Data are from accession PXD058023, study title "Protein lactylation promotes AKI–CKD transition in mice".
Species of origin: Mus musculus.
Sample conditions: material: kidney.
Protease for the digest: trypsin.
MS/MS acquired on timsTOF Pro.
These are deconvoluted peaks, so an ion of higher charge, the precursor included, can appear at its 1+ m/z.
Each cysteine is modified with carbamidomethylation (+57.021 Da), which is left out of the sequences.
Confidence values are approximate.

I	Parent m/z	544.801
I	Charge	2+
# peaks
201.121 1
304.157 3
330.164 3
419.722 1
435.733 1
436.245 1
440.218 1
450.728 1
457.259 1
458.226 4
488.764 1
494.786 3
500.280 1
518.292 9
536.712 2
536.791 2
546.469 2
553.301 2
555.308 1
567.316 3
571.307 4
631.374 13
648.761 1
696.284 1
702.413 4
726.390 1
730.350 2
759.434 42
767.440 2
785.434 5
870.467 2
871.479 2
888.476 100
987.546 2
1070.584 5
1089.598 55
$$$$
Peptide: TVEGALK[hydroxyisobutyryl]ER
Confidence: probable, 90%
Mods: hydroxyisobutyrylation on K7 | Molecular formula: C46H81N13O17 | Theoretical neutral mass: 1087.5873 Da | Share of listed intensity explained: 69% | Backbone bonds with an ion: 7 of 8 | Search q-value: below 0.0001 | Source protein: MICOS complex subunit Mic60 (Immt, Q8CAQ8)
Fragment ions: b2 201.121 | y2 304.157 | b3 330.164 | y7-H2O 2+ 435.733 | b5-H2O 440.218 | b5 458.226 | y3-H2O 500.280 | y3 518.292 | b6-H2O 553.301 | b6 571.307 | y4 631.374 | y5 702.413 | y6 759.434 | b7 785.434 | y7-H2O 870.467 | y7 888.476 | y8 987.546